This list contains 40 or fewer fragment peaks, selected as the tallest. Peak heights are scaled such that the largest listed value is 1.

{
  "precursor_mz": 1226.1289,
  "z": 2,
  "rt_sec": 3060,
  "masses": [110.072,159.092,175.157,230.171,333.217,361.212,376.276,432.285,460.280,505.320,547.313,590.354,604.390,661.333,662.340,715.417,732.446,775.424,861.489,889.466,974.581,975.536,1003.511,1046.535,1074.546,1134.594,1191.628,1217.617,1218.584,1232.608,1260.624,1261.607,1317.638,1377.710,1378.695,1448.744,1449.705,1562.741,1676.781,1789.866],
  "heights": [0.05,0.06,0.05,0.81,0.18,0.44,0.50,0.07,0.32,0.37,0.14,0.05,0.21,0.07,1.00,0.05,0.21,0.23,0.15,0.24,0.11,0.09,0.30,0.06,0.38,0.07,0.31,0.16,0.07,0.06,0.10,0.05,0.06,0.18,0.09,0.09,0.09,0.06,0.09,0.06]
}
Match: (+229.16)-MVSDINNAWGC(+57.02)LEQVEK(+229.16) 0.99
Modifications: a TMT 6/10/11-plex tag on the N-terminus, carbamidomethylation on C11 and a TMT 6/10/11-plex tag on K17
Formula: C100[13C]8H173N25[15N]2O33S2
Calculated monoisotopic mass: 2450.2340 Da
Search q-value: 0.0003
From protein: Alpha-actinin-1 (ACTN1, P12814)
Species: Homo sapiens
Order not shown by the fragments: none
Interpreted peaks: Imm-W = 159.092, cleaved tag = 230.171, a1 = 333.217, b1 = 361.212, y1 = 376.276, a2 = 432.285, b2 = 460.280, y2 = 505.320, b3 = 547.313, y3 = 604.390, b4 = 662.340, y4-17 = 715.417, y4 = 732.446, b5 = 775.424, y5 = 861.489, b6 = 889.466, y6 = 974.581, b7 = 1003.511, b8 = 1074.546, y8 = 1191.628, parent-17^2 = 1217.617, b9 = 1260.624, b10 = 1317.638, y9 = 1377.710, y10 = 1448.744

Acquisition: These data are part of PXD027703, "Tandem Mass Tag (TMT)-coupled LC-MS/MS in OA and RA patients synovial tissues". The sample is from Homo sapiens. Recorded for this sample: run type: fraction series; material: synovial tissue; mixed groups: rheumatoid arthritis pools and osteoarthritis pools; extract: high pH reversed-phase peptide fraction. The sample was digested using trypsin. Spectra from Q Exactive, fragmentation method HCD.